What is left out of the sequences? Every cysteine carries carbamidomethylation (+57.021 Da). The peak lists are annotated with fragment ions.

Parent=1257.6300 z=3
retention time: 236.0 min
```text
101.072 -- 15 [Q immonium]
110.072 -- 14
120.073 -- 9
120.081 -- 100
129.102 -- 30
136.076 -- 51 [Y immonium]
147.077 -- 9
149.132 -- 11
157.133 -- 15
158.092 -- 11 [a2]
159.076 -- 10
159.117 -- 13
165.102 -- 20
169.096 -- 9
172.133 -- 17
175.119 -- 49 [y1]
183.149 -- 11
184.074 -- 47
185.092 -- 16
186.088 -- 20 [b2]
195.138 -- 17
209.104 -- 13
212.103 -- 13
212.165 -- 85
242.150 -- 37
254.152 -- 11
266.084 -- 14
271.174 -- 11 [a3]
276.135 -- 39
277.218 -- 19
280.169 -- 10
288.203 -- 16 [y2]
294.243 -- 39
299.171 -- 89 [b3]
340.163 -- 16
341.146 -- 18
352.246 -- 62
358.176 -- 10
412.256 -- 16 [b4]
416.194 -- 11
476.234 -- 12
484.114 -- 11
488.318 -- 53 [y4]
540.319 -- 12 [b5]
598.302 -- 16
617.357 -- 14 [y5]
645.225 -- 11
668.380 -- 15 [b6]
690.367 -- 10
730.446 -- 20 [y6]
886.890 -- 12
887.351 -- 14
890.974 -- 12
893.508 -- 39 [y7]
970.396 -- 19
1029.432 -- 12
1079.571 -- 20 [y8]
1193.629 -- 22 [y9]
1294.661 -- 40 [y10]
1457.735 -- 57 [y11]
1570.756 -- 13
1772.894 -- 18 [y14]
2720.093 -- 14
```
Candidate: NALLQQTQPLDSCGEQTITTLYTNWYLESLLR via the M+1 peak
Confidence in the match: 85%
Not ruled out: other - 15%
Mods: only the fixed ones | Molecular formula: C166H261N43O55S | Intensity explained: 40% | From protein: Nck-associated protein 1-like (NCKAP1L, P55160) | Protein positions: 768-799 | Species: Homo sapiens | Stretches of unproven order: N1-A2, T7-I18, T19-L21, S29-L30

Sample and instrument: Species: Homo sapiens. Primary PBMCs stimulated and dexamethasone-treated; nuclear proteins extracted and fractionated into four fractions; shotgun LC-MS/MS on a Q Exactive. Sample conditions: material: peripheral blood mononuclear cells; treatment: inflammatory stimulation plus dexamethasone; extract: nuclear proteins; method: Q Exactive LC-MS/MS. enzyme=trypsin. These are HCD spectra.